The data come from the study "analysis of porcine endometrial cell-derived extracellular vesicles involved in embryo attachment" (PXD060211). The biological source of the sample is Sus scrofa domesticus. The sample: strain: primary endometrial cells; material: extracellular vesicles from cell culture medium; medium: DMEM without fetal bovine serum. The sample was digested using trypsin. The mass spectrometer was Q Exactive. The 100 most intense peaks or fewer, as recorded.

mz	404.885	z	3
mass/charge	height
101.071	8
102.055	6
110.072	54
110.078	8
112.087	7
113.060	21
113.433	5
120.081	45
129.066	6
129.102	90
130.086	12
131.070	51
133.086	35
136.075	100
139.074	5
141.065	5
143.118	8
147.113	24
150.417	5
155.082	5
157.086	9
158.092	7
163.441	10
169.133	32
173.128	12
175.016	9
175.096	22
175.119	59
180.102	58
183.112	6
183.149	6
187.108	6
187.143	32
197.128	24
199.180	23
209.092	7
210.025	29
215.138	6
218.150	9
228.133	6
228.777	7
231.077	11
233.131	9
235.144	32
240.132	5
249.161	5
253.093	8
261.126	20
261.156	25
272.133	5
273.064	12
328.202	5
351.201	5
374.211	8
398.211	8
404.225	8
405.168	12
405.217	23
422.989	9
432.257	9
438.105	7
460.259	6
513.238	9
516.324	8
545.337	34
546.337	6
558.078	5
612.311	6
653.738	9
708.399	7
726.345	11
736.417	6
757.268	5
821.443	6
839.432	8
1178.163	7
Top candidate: LM(+15.99)LLNVDHNK, confident, 99%
Molecular formula: C52H89N15O16S
Bond coverage: 8 of 9
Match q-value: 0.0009
Order not fixed by the main ion series: L1-M2
Matched peaks: H immonium at 110.072, y1-H2O at 129.102, y1-NH3 at 130.086, y1 at 147.113, b2-CH4SO at 197.128, a2 at 233.131, b2 at 261.126, y2 at 261.156, b3 at 374.211, y3 at 398.211, y4 at 513.238, y5 at 612.311, y6 at 726.345, y7 at 839.432